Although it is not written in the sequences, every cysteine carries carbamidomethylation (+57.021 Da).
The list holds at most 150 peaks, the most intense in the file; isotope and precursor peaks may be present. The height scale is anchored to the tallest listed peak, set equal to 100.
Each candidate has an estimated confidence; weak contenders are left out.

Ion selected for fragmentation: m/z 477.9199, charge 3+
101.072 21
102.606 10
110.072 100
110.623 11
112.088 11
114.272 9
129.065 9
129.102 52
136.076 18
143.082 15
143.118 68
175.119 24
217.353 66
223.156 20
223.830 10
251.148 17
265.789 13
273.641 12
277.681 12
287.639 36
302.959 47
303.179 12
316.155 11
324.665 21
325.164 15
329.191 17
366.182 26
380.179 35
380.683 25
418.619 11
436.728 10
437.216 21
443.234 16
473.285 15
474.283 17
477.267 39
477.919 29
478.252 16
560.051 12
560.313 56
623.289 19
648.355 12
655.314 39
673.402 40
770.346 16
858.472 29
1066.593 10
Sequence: HLADHGQLSGIQR [secure]
Calculated mass: 1430.7379 Da
Explained intensity: 46%
Cleavages seen: 9 of 12
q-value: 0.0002
Protein: Small ribosomal subunit protein uS14m (MRPS14, O60783)
Position in protein: 113-125
Species: Homo sapiens
Observed mass: 1430.738 Da
Order not fixed by the main ion series: H1-L2, A3-D4, G10-I11
Peak annotations: y1 at 175.119, y2 at 303.179, y4 at 473.285, y5 at 560.313, y6 at 673.402, y8 at 858.472, b2 at 251.148, b4 at 437.216, b5(2+) at 287.639, b6(2+) at 316.155, b7(2+) at 380.179, b8(2+) at 436.728, a2 at 223.156, precursor(3+) at 477.919, imm Q at 101.072, imm H at 110.072, imm R-NH3 at 112.088, b7(2+) isotope at 380.683, precursor(3+) isotope at 478.252
Looks chimeric with: GLNSYKDPDNPGR [z=3] - y3 at 329.191, y4 at 443.234, y6 at 655.314, y7 at 770.346

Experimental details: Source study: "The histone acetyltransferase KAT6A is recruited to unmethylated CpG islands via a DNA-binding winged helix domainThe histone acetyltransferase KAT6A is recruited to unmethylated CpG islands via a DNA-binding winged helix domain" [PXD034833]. Derived from Homo sapiens. Affinity purification–mass spectrometry to identify interaction partners of the histone acetyltransferase KAT6A. FLAG-HA-tagged wild-type KAT6A, a winged helix WH1 KQ-AA DNA-binding mutant and a FLAG-HA-GFP control were stably expressed in HEK293 cells and immunoprecipitated, in biological triplicates. The sample: strain: HEK293; material: cells; extract: FLAG immunoprecipitation. For digestion, trypsin was used. These are HCD spectra acquired on Q Exactive HF.